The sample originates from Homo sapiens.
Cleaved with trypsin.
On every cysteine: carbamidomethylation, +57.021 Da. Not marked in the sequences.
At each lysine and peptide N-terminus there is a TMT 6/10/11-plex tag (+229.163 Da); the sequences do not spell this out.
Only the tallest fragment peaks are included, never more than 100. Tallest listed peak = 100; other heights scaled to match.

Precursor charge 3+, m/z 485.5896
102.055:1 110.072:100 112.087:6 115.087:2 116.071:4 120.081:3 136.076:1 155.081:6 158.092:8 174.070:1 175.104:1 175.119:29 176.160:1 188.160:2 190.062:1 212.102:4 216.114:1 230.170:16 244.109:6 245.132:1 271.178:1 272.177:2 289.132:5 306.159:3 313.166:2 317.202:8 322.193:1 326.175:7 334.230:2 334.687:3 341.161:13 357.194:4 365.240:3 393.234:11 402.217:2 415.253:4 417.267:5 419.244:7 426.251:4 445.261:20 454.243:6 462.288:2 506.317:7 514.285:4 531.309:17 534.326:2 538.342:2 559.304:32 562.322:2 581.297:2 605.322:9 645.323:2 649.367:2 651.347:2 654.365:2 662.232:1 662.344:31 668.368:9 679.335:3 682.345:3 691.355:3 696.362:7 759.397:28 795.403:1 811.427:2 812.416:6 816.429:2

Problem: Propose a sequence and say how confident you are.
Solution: SQNHPGWLMR (99%)

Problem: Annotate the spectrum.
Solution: 110.072 (immonium H); 112.087 (immonium R-NH3); 155.081 (PG internal); 158.092 (y1-NH3); 175.119 (y1); 216.114 (GW-CO internal); 230.170 (tag ion); 244.109 (GW internal); 245.132 (LM internal); 289.132 (y2-NH3); 306.159 (y2); 317.202 (b1); 341.161 (PGW internal); 357.194 (GWL internal); 402.217 (y3-NH3); 417.267 (a2); 419.244 (y3); 445.261 (b2); 454.243 (PGWL internal); 531.309 (a3); 559.304 (b3); 605.322 (y4); 645.323 (y5-NH3); 662.344 (y5); 668.368 (a4); 679.335 (b4-NH3); 696.362 (b4); 759.397 (y6)